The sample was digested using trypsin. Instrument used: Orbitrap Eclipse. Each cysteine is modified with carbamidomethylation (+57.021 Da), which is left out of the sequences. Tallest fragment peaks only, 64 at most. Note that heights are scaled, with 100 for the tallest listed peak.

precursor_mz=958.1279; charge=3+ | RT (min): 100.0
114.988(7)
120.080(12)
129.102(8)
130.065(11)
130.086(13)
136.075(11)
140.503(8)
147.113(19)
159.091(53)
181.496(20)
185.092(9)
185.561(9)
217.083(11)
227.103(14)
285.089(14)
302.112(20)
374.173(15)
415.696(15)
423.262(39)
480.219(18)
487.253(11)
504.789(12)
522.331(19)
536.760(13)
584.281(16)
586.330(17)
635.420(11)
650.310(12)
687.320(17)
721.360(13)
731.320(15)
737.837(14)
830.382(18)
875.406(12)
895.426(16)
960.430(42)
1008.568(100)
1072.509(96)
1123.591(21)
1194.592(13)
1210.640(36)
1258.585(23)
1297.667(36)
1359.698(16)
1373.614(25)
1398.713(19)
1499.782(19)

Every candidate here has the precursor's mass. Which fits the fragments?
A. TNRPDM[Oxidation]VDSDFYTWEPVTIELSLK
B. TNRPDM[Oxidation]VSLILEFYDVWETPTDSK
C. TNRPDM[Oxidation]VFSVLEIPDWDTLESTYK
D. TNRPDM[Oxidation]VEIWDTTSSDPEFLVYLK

The answer is D. Matching the b and y ions to the spectrum gives 5 for A, 5 for B, 5 for C and 23 for D.

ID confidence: 99%
Marked peaks: 1008.568 y8, 1072.509 b9, 159.091 imm W, 423.262 y3, 1297.667 y11, 1210.640 y10, 1373.614 b11, 1258.585 b10, 1123.591 y9, 147.113 y1, 1499.782 y13, 1398.713 y12, 522.331 y4, 830.382 b7, 480.219 b8^2, 687.320 b11^2, 584.281 b5, 895.426 b8-CH4SO, 415.696 b7^2, 731.320 b6, 374.173 int(PEF), 737.837 b12^2, 227.103 int(PE), 130.086 y1-NH3, 536.760 b9^2, 1194.592 b10-CH4SO, 875.406 b15^2, 504.789 y8^2, 120.080 imm F, 487.253 int(PEFL), 217.083 int(DT), 635.420 y5, 136.075 imm Y, 129.102 y1-H2O